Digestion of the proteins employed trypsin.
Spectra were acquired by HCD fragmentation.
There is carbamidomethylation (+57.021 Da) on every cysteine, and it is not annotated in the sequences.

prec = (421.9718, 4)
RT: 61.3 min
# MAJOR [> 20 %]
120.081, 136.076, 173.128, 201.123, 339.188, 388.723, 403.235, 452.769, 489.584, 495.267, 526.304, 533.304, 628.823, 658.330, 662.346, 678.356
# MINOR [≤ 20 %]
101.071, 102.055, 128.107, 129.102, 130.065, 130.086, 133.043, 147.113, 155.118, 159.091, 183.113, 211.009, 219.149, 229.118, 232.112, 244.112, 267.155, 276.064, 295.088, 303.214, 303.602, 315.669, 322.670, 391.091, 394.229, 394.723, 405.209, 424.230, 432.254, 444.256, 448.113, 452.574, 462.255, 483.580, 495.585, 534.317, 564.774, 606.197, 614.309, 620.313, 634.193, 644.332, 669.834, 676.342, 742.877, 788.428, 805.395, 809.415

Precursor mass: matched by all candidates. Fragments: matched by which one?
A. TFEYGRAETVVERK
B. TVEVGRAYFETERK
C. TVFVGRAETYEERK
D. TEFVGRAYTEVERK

B, peptide TVEVGRAYFETERK. The b and y ions that match come to 3 for A, 14 for B, 6 for C and 3 for D.

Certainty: 99%
Interpreted peaks: imm. E = 102.055, imm. F = 120.081, y1-H2O = 129.102, y1-NH3 = 130.086, imm. Y = 136.076, y1 = 147.113, a2 = 173.128, b2-H2O = 183.113, b2 = 201.123, VE internal = 229.118, y4²⁺ = 267.155, y2 = 303.214, y5-H2O²⁺ = 322.670, y6²⁺ = 405.209, y3 = 432.254, y11³⁺ = 452.574, y12³⁺ = 495.585, y4 = 533.304, y10-NH3²⁺ = 620.313, y10²⁺ = 628.823, y5-H2O = 644.332, y5 = 662.346, y11²⁺ = 678.356, y12²⁺ = 742.877, y6 = 809.415